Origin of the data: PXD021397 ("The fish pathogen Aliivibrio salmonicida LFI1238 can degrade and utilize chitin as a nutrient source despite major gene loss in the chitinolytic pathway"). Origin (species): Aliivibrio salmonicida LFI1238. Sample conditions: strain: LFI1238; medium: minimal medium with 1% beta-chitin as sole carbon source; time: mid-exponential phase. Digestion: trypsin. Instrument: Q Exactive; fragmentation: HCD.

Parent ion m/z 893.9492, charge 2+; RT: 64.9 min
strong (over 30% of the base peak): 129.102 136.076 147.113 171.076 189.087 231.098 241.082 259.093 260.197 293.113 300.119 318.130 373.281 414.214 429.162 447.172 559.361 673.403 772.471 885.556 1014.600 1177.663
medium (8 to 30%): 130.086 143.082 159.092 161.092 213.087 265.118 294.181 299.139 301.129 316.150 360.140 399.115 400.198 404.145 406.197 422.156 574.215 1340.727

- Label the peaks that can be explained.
  147.113 -> y1, 260.197 -> y2, 373.281 -> y3, 559.361 -> y4, 673.403 -> y5, 772.471 -> y6, 885.556 -> y7, 1014.600 -> y8, 1177.663 -> y9, 1340.727 -> y10, 189.087 -> b2, 318.130 -> b3, 447.172 -> b4, 129.102 -> y1-H2O, 130.086 -> y1-NH3, 171.076 -> b2-H2O, 300.119 -> b3-H2O, 429.162 -> b4-H2O, 161.092 -> a2, 213.087 -> internal-TE-H2O, 231.098 -> internal-TE, 241.082 -> internal-EE-H2O, 259.093 -> internal-EE, 265.118 -> internal-EY-CO, 293.113 -> internal-EY, 301.129 -> internal-NW, 360.140 -> internal-TEE, 400.198 -> internal-VNW, 404.145 -> internal-EEY-H2O, 406.197 -> internal-YEL, 414.214 -> internal-NWL, 422.156 -> internal-EEY, 136.076 -> immonium Y, 159.092 -> immonium W

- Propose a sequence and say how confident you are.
  1) STEEYYELVNWLLK [firm]

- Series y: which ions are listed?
  y1, y2, y3, y4, y5, y6, y7, y8, y9 and y10.